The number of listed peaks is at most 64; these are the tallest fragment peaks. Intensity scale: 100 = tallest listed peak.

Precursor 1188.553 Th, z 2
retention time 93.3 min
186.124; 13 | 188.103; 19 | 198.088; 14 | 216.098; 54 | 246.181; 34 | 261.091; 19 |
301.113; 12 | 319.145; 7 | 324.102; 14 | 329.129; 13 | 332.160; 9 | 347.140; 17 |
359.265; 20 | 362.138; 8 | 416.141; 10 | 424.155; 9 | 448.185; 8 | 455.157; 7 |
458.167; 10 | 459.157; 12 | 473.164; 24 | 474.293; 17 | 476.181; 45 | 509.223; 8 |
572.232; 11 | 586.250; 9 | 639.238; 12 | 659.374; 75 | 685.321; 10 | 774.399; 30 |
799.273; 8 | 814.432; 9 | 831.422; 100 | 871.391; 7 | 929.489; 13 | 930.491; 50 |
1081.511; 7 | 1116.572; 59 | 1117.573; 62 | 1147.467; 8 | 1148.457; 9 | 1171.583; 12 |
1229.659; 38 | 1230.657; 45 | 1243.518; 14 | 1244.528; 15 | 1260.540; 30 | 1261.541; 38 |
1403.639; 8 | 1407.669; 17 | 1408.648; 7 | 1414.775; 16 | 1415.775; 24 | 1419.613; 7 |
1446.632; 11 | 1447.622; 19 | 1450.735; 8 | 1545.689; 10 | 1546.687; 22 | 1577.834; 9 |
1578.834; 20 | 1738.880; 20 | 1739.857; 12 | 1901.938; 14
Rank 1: NTMEYC(cam)YK(cm)LWVGNGQDIVK
Estimated confidence: 75%
Annotation:
186.124; 13 ? | 188.103; 19 a2 | 198.088; 14 b2-18 | 216.098; 54 b2 | 246.181; 34 y2 | 261.091; 19 ? |
301.113; 12 GQD internal | 319.145; 7 a3 | 324.102; 14 ? | 329.129; 13 b3-18 | 332.160; 9 ? | 347.140; 17 b3 |
359.265; 20 y3 | 362.138; 8 TME internal | 416.141; 10 ? | 424.155; 9 MEY internal | 448.185; 8 a4 | 455.157; 7 ? |
458.167; 10 b4-18 | 459.157; 12 b4-17 | 473.164; 24 ? | 474.293; 17 y4 | 476.181; 45 b4 | 509.223; 8 ? |
572.232; 11 ? | 586.250; 9 ? | 639.238; 12 b5 | 659.374; 75 y6 | 685.321; 10 ? | 774.399; 30 ? |
799.273; 8 b6 | 814.432; 9 ? | 831.422; 100 ? | 871.391; 7 ? | 929.489; 13 y9 | 930.491; 50 ? |
1081.511; 7 ? | 1116.572; 59 ? | 1117.573; 62 ? | 1147.467; 8 ? | 1148.457; 9 b8 | 1171.583; 12 ? |
1229.659; 38 ? | 1230.657; 45 ? | 1243.518; 14 b9-18 | 1244.528; 15 b9-18 13C | 1260.540; 30 ? | 1261.541; 38 b9 |
1403.639; 8 ? | 1407.669; 17 ? | 1408.648; 7 ? | 1414.775; 16 y12 | 1415.775; 24 y12 13C | 1419.613; 7 a10 |
1446.632; 11 ? | 1447.622; 19 b10 | 1450.735; 8 ? | 1545.689; 10 ? | 1546.687; 22 b11 | 1577.834; 9 y13 |
1578.834; 20 ? | 1738.880; 20 ? | 1739.857; 12 ? | 1901.938; 14 ?

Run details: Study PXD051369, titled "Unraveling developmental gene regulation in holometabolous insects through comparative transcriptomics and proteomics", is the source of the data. Source species: Bombyx mori. Sample conditions: material: whole animal; time: egg, freshly laid (white); stage: egg. Enzyme: trypsin. Note that the data were acquired on Orbitrap Exploris 480 with HCD fragmentation.